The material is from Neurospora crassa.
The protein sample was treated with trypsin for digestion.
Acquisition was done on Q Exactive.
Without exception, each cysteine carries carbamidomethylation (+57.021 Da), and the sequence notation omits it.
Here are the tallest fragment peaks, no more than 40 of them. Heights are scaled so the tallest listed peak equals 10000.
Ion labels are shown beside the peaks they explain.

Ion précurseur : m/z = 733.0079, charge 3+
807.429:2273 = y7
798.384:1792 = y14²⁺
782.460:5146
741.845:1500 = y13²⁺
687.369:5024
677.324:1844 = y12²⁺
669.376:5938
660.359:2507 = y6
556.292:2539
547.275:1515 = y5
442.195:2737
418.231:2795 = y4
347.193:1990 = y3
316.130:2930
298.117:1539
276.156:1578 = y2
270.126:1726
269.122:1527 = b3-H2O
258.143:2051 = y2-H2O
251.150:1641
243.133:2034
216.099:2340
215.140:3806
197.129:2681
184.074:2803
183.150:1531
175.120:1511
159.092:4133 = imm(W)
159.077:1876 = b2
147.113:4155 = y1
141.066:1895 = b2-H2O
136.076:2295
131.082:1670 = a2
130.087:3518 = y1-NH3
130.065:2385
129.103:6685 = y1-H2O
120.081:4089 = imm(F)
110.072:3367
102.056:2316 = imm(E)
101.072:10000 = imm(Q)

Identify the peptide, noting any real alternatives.
ASQWELEGDMDKFLEAAEK - near certain, 99%